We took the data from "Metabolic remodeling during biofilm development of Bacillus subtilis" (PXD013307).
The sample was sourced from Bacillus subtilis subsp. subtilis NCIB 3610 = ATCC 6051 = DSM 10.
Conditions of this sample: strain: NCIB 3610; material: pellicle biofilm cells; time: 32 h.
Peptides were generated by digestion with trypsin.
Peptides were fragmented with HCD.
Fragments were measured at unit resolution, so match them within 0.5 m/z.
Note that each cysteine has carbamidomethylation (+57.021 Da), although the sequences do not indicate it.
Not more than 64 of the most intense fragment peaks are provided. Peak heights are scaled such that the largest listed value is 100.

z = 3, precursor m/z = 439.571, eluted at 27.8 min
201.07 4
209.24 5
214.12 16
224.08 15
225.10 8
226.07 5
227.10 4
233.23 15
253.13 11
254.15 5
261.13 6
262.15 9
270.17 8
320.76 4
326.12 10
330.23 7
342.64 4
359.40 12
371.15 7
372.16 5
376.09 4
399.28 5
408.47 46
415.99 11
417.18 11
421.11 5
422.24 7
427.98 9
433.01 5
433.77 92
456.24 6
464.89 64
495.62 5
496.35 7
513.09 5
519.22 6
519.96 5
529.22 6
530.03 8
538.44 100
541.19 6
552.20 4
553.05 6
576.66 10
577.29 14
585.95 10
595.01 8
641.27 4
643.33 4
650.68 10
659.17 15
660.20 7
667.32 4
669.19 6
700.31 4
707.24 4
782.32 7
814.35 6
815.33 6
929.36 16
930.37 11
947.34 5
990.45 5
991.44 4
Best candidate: QLFIRPEGNDK (prob. 99%)
Theoretical neutral mass: 1315.6884 Da; Bonds covered: 7 of 10; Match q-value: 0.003; Protein's organism: Bacillus subtilis; Observed mass: 1315.691 Da; Order taken from the database: P6-G8, D10-K11
Fragment ions: y(9)(2+) = 538.44; prec-H2O(3+) = 433.77; y(8)(2+) = 464.89; y(7)(2+) = 408.47; a(2) = 214.12; b(2)-H2O = 224.08; y(6) = 659.17; b(10)-NH3(2+) or b(10)-H2O(2+) = 577.29; y(9)(3+) = 359.40; b(10)(2+) or y(10)-H2O(2+) = 585.95; y(2) = 262.15; y(10)(2+) = 595.01; y(6)+i = 660.20; y(3) = 376.09